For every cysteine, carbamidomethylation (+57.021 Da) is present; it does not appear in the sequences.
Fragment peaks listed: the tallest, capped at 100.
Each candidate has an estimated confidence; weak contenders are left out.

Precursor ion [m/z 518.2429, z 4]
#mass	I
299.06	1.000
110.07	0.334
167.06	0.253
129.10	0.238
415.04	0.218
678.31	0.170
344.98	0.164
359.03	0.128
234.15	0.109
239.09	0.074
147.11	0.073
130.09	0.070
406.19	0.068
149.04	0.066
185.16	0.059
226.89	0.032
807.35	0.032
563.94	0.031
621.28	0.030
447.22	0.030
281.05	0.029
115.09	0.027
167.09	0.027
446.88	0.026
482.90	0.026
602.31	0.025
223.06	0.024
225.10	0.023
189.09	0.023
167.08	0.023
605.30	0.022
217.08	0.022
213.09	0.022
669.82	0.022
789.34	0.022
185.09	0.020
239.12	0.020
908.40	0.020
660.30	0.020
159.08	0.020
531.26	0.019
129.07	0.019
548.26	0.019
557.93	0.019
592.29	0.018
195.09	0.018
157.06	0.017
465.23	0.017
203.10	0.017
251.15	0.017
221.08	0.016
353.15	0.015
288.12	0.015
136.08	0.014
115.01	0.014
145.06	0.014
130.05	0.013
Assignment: KKEESTAASETTEGSQGDSK
Confidence: 99%
Modified residues: none; Elemental formula: C81H136N24O39; Calculated monoisotopic mass: 2068.9397 Da; Bond coverage: 10 of 19; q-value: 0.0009; Source protein: CREB-binding protein (CREBBP, Q92793); Residues: 1564-1583; Stretches of unproven order: E3-S5, T6-E10, S15-Q16, G17-D18
Ions assigned:
129.10 → b2++
130.09 → y1-NH3
147.11 → y1
195.09 → y4-NH3++
234.15 → y2
288.12 → int(ASE)
406.19 → y4
531.26 → b10++
602.31 → b5
621.28 → y6
660.30 → y7-H2O
678.31 → y7
789.34 → y8-H2O
807.35 → y8
908.40 → y9

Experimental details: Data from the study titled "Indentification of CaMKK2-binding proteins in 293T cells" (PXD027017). The sample derives from Homo sapiens. Recorded for this sample: strain: HEK293T; material: cells; genotype: Flag empty vector; treatment: pull-down control (Flag empty vector); extract: anti-Flag immunoprecipitate. The proteins were cleaved with trypsin. Note that the data were acquired on Q Exactive with HCD fragmentation.